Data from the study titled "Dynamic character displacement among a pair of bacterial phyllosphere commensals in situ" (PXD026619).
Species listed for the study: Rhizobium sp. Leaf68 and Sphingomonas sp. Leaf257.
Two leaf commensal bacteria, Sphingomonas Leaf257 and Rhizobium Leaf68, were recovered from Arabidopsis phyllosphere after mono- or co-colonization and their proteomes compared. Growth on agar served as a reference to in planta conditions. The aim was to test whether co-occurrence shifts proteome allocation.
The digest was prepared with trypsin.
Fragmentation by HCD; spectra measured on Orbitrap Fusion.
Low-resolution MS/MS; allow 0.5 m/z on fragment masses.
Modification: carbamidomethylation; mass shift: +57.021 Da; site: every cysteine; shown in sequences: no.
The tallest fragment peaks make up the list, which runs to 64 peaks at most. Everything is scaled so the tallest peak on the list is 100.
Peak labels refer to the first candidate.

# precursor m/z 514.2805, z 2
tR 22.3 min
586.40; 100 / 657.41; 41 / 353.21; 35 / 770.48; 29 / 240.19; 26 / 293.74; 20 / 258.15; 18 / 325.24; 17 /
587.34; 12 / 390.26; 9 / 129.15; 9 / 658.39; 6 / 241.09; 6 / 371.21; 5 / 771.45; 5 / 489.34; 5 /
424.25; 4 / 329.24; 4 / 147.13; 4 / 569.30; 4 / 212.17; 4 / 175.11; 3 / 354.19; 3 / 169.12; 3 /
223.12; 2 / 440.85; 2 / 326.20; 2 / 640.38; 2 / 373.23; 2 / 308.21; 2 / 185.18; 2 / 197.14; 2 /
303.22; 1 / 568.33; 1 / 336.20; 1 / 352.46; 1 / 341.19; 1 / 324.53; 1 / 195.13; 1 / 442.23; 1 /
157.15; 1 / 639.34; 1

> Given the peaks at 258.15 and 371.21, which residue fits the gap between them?
The distance between the peaks is 113.06, which fits the residue mass of leucine or isoleucine (L/I), 113.08.

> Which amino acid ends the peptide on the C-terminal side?
It is arginine (R).

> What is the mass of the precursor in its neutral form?
That works out to 1026.546 Da: (m/z − 1.00728) × 2.

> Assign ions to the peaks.
y1 175.11 | y2 303.22 | y3 390.26 | y4 489.34 | y5 586.40 | y5^2+ 293.74 | y6 657.41 | y6^2+ 329.24 | y7 770.48 | b2 258.15 | b3 371.21 | b4 442.23 | y5-NH3 569.30 | y8-H2O^2+ 440.85 | b2-H2O 240.19 | b3-H2O 353.21 | b4-H2O 424.25 | y5 M+1 587.34 | y6 M+1 658.39 | y7 M+1 771.45

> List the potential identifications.
EQIAPVSQR
Chance of being right: 99%

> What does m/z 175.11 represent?
m/z 175.11: y1, the last residue (R), charge 1+.

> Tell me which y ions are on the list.
y1, y2, y3, y4, y5, y6 and y7.